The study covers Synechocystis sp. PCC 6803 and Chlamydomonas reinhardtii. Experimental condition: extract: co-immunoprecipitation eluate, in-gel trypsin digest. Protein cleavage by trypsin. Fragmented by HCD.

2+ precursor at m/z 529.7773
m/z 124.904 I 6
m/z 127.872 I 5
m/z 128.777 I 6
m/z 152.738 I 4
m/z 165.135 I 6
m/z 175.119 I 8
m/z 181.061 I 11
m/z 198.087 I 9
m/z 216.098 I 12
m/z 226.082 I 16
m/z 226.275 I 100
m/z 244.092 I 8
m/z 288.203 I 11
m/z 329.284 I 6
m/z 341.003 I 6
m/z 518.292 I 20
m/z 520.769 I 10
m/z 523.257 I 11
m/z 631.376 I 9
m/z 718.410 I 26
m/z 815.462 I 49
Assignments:
m/z 175.119: y1
m/z 216.098: a2
m/z 226.082: b2-H2O
m/z 244.092: b2
m/z 288.203: y2
m/z 518.292: y4
m/z 520.769: prec-H2O++
m/z 631.376: y5
m/z 718.410: y6
m/z 815.462: y7
Rank 1: QDPSLTELR [almost certain, 99%]
Molecular formula: C44H75N13O17
Mass error: -0.3 ppm
Matched intensity: 50%
Bonds covered: 6 of 8
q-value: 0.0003
Measured neutral mass: 1057.540 Da